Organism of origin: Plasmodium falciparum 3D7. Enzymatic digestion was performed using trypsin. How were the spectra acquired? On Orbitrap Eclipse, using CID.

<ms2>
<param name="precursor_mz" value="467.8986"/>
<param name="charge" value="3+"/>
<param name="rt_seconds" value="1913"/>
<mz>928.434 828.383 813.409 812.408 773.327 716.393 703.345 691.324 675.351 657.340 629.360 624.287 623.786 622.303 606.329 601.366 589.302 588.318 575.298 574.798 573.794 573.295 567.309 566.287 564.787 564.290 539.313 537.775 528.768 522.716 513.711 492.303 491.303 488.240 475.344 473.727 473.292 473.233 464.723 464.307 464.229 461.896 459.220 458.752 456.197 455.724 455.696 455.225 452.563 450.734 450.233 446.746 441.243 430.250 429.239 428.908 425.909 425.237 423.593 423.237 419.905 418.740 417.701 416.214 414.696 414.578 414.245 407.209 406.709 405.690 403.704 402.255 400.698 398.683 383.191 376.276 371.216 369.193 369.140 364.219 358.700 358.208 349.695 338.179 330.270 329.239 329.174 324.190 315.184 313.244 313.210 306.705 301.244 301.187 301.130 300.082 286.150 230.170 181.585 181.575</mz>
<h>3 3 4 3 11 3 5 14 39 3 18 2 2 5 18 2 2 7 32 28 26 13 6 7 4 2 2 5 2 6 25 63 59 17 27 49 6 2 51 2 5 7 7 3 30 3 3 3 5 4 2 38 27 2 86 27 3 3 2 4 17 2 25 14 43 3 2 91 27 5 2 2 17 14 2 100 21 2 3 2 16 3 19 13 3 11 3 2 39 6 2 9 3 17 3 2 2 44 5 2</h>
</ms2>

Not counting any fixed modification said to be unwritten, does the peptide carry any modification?
Modified: yes (a TMT 6/10/11-plex tag on the N-terminus, phosphorylation on S4 and a TMT 6/10/11-plex tag on K7).

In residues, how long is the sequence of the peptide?
Its length is 7 residues.

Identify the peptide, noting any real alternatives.
[TMT6plex]-VYHS[Phospho]DDK[TMT6plex]
Reliability: 99%
Alternative assignments: none

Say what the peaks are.
230.170 intact tag | 301.130 internal-YH | 301.244 a(1)+ | 315.184 b(3)++ | 329.239 b(1)+ | 338.179 y(4)-H3PO4++ | 349.695 b(4)-H3PO4++ | 376.276 y(1)+ | 398.683 b(4)++ | 406.709 y(5)-H3PO4++ | 407.209 b(5)-H3PO4++ | 455.696 y(5)++ | 456.197 b(5)++ | 461.896 prec-H2O+++ | 464.307 a(2)+ | 464.723 b(6)-H3PO4++ | 473.292 y(2)-H2O+ | 488.240 y(6)-H3PO4++ | 491.303 y(2)+ | 492.303 b(2)+ | 513.711 b(6)++ | 588.318 y(3)-H2O+ | 589.302 y(3)-NH3+ | 601.366 a(3)+ | 606.329 y(3)+ | 629.360 b(3)+ | 675.351 y(4)-H3PO4+ | 773.327 y(4)+ | 812.408 y(5)-H3PO4+ | 813.409 b(5)-H3PO4+ | 928.434 b(6)-H3PO4+

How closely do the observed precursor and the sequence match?
m/z calculated: 467.8987. Resulting error: -0.2 ppm.

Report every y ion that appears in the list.
y1, y2, y3, y4 and y5.

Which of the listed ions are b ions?
b1, b2, b3, b4, b5 and b6.